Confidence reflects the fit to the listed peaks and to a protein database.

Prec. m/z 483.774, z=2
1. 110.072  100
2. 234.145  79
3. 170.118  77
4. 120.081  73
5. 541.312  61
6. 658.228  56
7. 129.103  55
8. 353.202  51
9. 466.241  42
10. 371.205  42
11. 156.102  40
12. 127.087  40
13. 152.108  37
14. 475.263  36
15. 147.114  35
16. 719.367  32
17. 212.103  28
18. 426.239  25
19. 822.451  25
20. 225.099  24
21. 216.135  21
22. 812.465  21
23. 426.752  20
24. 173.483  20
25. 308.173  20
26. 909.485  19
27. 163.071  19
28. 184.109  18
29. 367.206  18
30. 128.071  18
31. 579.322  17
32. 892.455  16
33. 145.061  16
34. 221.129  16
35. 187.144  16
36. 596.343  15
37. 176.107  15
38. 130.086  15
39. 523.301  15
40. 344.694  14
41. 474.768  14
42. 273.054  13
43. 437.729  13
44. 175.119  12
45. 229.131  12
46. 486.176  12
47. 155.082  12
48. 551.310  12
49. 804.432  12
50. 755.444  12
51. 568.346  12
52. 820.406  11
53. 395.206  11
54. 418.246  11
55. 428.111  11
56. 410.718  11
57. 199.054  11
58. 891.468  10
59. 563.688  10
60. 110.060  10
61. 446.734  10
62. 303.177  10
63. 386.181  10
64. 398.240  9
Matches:
#1 NPAVK[hydroxyisobutyryl]HSK: 0.80
#2 anything else: 0.20
Fragment matches:
110.072: H immonium
234.145: y2
129.103: y1-H2O
371.205: y3
475.263: precursor-NH3^2
147.114: y1
212.103: b2
216.135: y2-H2O
426.752: y7^2
184.109: a2
367.206: b6^2
579.322: b5-NH3
596.343: b5
130.086: y1-NH3
474.768: precursor-H2O^2
755.444: y6
568.346: a5
410.718: b7^2

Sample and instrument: The sample was obtained from Mus musculus. Proteolysis: trypsin. The spectra come from Q Exactive Plus, and fragmentation was by HCD.